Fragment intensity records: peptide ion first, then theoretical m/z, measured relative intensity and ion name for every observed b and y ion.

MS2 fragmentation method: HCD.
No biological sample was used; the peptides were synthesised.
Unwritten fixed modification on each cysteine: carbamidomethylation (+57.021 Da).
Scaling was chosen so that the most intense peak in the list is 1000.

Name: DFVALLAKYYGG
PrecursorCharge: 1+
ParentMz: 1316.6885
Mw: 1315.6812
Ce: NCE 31
mz: [263.1026, 296.1241, 362.1711, 433.2082, 546.2922, 587.2824, 658.3195, 659.3763, 730.4134, 771.4036, 858.5084, 884.4876, 955.5247, 1021.5717, 1184.6350]
RelativeIntensity: [190, 40, 510, 1000, 830, 320, 190, 440, 260, 70, 20, 40, 30, 520, 120]
ion: ["b2", "y3", "b3", "b4", "b5", "y5", "y6", "b6", "b7", "y7", "b8", "y8", "y9", "b9", "b10"]

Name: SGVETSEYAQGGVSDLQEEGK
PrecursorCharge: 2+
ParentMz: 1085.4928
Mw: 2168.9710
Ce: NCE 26
mz: [147.1128, 204.1343, 244.1292, 333.1768, 373.1718, 462.2195, 474.2195, 561.2515, 590.2780, 690.2941, 703.3621, 818.3890, 853.3574, 899.4105, 905.4211, 924.3945, 963.9318, 1004.4895, 1013.4660, 1041.9767, 1052.4531, 1061.5110, 1109.4746, 1118.5323, 1166.4960, 1246.5909, 1265.5645, 1317.6281, 1352.5964, 1467.6234, 1480.6914, 1580.7075, 1609.7340, 1696.7660, 1708.7660]
RelativeIntensity: [30, 240, 80, 180, 120, 260, 160, 70, 200, 220, 160, 170, 310, 140, 640, 330, 90, 110, 10, 20, 310, 300, 110, 1000, 60, 410, 180, 520, 30, 30, 250, 30, 60, 40, 30]
ion: ["y1", "y2", "b3", "y3", "b4", "y4", "b5", "b6", "y5", "b7", "y6", "y7", "b8", "y17++", "y8", "b9", "y18++", "y9", "y19++", "y20++", "b10", "y10", "b11", "y11", "b12", "y12", "b13", "y13", "b14", "b15", "y14", "b16", "y15", "y16", "b17"]

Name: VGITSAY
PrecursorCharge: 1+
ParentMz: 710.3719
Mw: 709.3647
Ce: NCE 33
mz: [157.0972, 182.0812, 253.1183, 270.1812, 340.1503, 371.2289, 441.1980, 458.2609, 529.2980]
RelativeIntensity: [160, 630, 1000, 550, 210, 760, 320, 240, 300]
ion: ["b2", "y1", "y2", "b3", "y3", "b4", "y4", "b5", "b6"]

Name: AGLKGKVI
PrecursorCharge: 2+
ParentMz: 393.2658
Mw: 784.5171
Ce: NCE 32
mz: [129.0659, 132.1019, 231.1703, 242.1499, 272.6945, 327.7185, 329.2365, 357.7473, 359.2653, 416.2867, 544.3817, 555.3613, 654.4297, 657.4658, 714.4872]
RelativeIntensity: [180, 1000, 290, 140, 140, 410, 160, 370, 60, 330, 680, 790, 500, 70, 110]
ion: ["b2", "y1", "y2", "b3", "y5++", "b7++", "y6++", "y7++", "y3", "y4", "y5", "b6", "b7", "y6", "y7"]

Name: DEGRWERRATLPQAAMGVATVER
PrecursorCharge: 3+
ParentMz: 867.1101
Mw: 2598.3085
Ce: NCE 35
mz: [175.1190, 245.0768, 458.1994, 504.2776, 543.2654, 575.3148, 615.3190, 671.8610, 674.3832, 685.8499, 731.4046, 773.3213, 835.9540, 862.4451, 914.0045, 933.4822, 963.4736, 1004.5193, 1213.1057, 1229.6307]
RelativeIntensity: [1000, 65, 65, 32, 32, 65, 97, 32, 65, 32, 194, 129, 161, 742, 97, 161, 32, 161, 65, 161]
ion: ["y1", "b2", "b4", "y4", "b8++", "y5", "y12++", "y13++", "y6", "b11++", "y7", "b6", "y16++", "y8", "y17++", "y9", "b17++", "y10", "b22++", "y12"]

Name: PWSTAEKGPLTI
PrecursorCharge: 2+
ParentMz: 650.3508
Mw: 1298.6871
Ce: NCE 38
mz: [132.1019, 233.1496, 284.1393, 346.2336, 371.1714, 443.2864, 472.2191, 500.3079, 543.2562, 628.4028, 672.2988, 757.4454, 828.4825, 857.4152, 929.5302, 1016.5623, 1202.6416]
RelativeIntensity: [127, 349, 1000, 16, 206, 111, 48, 127, 48, 381, 79, 143, 95, 111, 95, 190, 63]
ion: ["y1", "y2", "b2", "y3", "b3", "y4", "b4", "y5", "b5", "y6", "b6", "y7", "y8", "b8", "y9", "y10", "y11"]

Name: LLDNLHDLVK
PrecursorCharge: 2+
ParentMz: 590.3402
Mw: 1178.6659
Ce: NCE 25
mz: [147.1128, 227.1754, 246.1812, 342.2024, 359.2653, 419.7427, 456.2453, 467.7533, 474.2922, 477.2562, 533.7982, 569.3293, 611.3511, 706.3882, 724.4352, 821.4152, 838.4781, 934.4993, 953.5051, 1033.5676, 1066.5891]
RelativeIntensity: [480, 580, 150, 210, 170, 130, 140, 30, 240, 940, 1000, 110, 490, 90, 140, 110, 200, 130, 990, 250, 90]
ion: ["y1", "b2", "y2", "b3", "y3", "y7++", "b4", "b8++", "y4", "y8++", "y9++", "b5", "y5", "b6", "y6", "b7", "y7", "b8", "y8", "b9", "y9"]

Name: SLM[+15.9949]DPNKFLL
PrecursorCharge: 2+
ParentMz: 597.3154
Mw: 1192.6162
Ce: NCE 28
mz: [132.1019, 201.1234, 245.1860, 348.1588, 392.2544, 401.6918, 463.1857, 475.2260, 497.2573, 520.3494, 531.7681, 634.3923, 674.2814, 731.4450, 802.3763, 846.4720, 949.4448, 993.5074, 1062.5288]
RelativeIntensity: [260, 130, 250, 70, 10, 60, 110, 170, 30, 30, 50, 10, 50, 270, 290, 130, 1000, 170, 310]
ion: ["y1", "b2", "y2", "b3", "y3", "b7++", "b4", "b8++", "y8++", "y4", "b9++", "y5", "b6", "y6", "b7", "y7", "b8", "y8", "b9"]

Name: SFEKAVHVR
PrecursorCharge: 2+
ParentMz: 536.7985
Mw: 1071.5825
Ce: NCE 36
mz: [175.1190, 235.1077, 274.1874, 355.2270, 364.1503, 411.2463, 419.7483, 493.2825, 510.3147, 563.2824, 581.3518, 709.4468, 799.4097, 838.4894]
RelativeIntensity: [480, 320, 90, 120, 30, 380, 70, 140, 410, 80, 1000, 650, 30, 640]
ion: ["y1", "b2", "y2", "y6++", "b3", "y3", "y7++", "y8++", "y4", "b5", "y5", "y6", "b7", "y7"]

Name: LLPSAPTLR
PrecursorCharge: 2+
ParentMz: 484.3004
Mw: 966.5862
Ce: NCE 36
mz: [175.1190, 227.1754, 243.6554, 288.2030, 371.2163, 389.2507, 486.3035, 557.3406, 644.3726, 741.4254]
RelativeIntensity: [110, 70, 50, 20, 280, 20, 500, 410, 1000, 870]
ion: ["y1", "b2", "y4++", "y2", "y7++", "y3", "y4", "y5", "y6", "y7"]

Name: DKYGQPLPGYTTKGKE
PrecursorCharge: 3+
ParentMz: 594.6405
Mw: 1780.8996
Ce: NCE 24
mz: [148.0604, 244.1292, 296.6399, 332.1872, 333.1768, 345.1663, 401.7083, 407.1925, 413.7189, 450.2347, 461.2718, 464.2140, 478.7455, 490.7560, 547.2980, 560.2771, 562.3195, 592.2725, 595.8244, 659.8537, 663.3672, 688.3644, 689.3253, 769.8961, 802.4094, 817.9305, 826.4305, 883.4520, 956.4836, 980.5048, 1190.6416]
RelativeIntensity: [70, 130, 60, 40, 30, 600, 250, 70, 40, 10, 20, 20, 10, 1000, 10, 30, 50, 590, 270, 20, 100, 130, 130, 280, 290, 70, 40, 90, 20, 850, 20]
ion: ["y1", "b2", "b5++", "y6++", "y3", "b6++", "b7++", "b3", "y7++", "b8++", "y4", "b4", "b9++", "y9++", "y10++", "b10++", "y5", "b5", "y11++", "y12++", "y6", "y13++", "b6", "y14++", "b7", "b15++", "y7", "y8", "b9", "y9", "y11"]

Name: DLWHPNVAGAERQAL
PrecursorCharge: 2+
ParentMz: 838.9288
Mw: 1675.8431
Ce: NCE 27
mz: [229.1183, 415.1976, 487.2987, 552.2565, 563.3042, 616.3413, 631.8336, 673.8336, 724.8733, 737.8629, 744.3999, 763.3522, 773.3815, 781.4153, 815.4370, 862.4206, 914.5054, 933.4577, 1028.5483, 1061.5164, 1125.6011, 1190.5588, 1262.6600]
RelativeIntensity: [20, 40, 30, 410, 60, 10, 310, 30, 120, 30, 70, 20, 80, 130, 110, 40, 30, 30, 60, 20, 1000, 10, 60]
ion: ["b2", "b3", "y4", "b4", "y11++", "y5", "y12++", "b12++", "y13++", "b13++", "y7", "b6", "b14++", "y14++", "y8", "b7", "y9", "b8", "y10", "b10", "y11", "b11", "y12"]

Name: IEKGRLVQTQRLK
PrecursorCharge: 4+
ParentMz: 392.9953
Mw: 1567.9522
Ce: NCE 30
mz: [147.1128, 243.1339, 323.2057, 400.2508, 416.2980, 442.9491, 474.9562, 485.9633, 544.3566, 599.8726, 645.4042, 655.3886, 663.9200, 773.4628]
RelativeIntensity: [110, 120, 100, 110, 80, 470, 80, 220, 140, 1000, 410, 130, 90, 180]
ion: ["y1", "b2", "y5++", "y10+++", "y3", "y11+++", "b12+++", "y12+++", "y4", "y10++", "y5", "b11++", "y11++", "y6"]

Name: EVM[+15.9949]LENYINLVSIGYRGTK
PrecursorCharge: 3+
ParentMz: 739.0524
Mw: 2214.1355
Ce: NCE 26
mz: [147.1128, 229.1183, 376.1537, 441.2456, 489.2378, 490.7798, 547.3218, 604.3433, 624.3464, 660.8853, 681.3679, 742.4170, 794.4519, 799.4385, 863.9598, 881.4839, 895.3866, 920.5018, 980.5524, 994.0195, 1093.6365, 1207.6793]
RelativeIntensity: [22, 78, 122, 56, 22, 44, 22, 122, 22, 222, 133, 244, 56, 844, 1000, 244, 22, 855, 111, 444, 22, 67]
ion: ["y1", "b2", "b3", "y8++", "b4", "y9++", "y10++", "y11++", "y5", "y12++", "y6", "y13++", "y7", "y14++", "y15++", "y8", "b7", "y16++", "y9", "y17++", "y10", "y11"]